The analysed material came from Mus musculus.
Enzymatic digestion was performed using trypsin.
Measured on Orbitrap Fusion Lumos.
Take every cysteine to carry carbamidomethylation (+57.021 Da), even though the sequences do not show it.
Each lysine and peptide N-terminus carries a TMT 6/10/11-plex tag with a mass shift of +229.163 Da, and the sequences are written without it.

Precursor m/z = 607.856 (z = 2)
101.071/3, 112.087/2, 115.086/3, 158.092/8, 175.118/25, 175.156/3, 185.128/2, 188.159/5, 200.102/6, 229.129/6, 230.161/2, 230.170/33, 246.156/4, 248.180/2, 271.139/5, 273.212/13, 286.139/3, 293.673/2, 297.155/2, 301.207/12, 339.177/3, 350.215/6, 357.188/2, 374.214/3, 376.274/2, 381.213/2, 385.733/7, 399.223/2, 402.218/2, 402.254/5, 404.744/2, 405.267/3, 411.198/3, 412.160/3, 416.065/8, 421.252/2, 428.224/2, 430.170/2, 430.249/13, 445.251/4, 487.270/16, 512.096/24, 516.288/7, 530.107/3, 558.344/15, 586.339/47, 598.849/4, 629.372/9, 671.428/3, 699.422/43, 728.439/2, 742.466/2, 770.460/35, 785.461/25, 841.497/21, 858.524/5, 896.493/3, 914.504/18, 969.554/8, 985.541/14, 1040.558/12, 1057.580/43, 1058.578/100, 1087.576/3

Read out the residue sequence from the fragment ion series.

Precursor m/z = 607.856, charge = 2+, neutral mass = 1213.697 Da.

y series from the C-terminal end, starting value H2O + H+ (19.018):
y1 175.118: +156.100 = R
y2 246.156: +71.038 = A
y3 374.214: +128.058 = Q
y4 445.251: +71.037 = A
y5 516.288: +71.037 = A
y6 629.372: +113.084 = L/I
y7 728.439: +99.067 = V
y8 785.461: +57.022 = G
y9 914.504: +129.043 = E
The gap from the last y ion to the whole peptide (MH+) is 300.20, which corresponds to A with the terminal +229.16

The b series goes from the N-terminus, and its starting value is a proton (1.007):
b1 301.207: +300.200 = A with the terminal +229.16
b2 430.249: +129.042 = E
b3 487.270: +57.021 = G
b4 586.339: +99.069 = V
b5 699.422: +113.083 = L/I
b6 770.460: +71.038 = A
b7 841.497: +71.037 = A
b8 969.554: +128.057 = Q
MH+ less water exceeds the last b ion by 227.14, corresponding to a gap that fits A + R, or L/I + N, or Q + V (order open)

The peptide comes out as AEGVLAAQAR, calculated mass 1213.698 Da. Caveat: nothing in these steps tells L from I.

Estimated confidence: confident
Fragment annotation: y1 (175.118); y2 (246.156); y3 (374.214); y4 (445.251); y5 (516.288); y6 (629.372); y7 (728.439); y8 (785.461); y9 (914.504); b1 (301.207); b2 (430.249); b3 (487.270); b4 (586.339); b5 (699.422); b6 (770.460); b7 (841.497); b8 (969.554); y1-17 (158.092); y2-17 (229.129); y3-17 (357.188); y4-17 (428.224); y9-18 (896.493); a1 (273.212); a2 (402.254); a4 (558.344); a5 (671.428); a6 (742.466); p-18^2 (598.849); int(LA) (185.128); int(AQ) (200.102); int(AAQ) (271.139); int(EGV) (286.139); int(EGVL) (399.223); imm Q (101.071); imm R-17 (112.087); tag ion (230.170)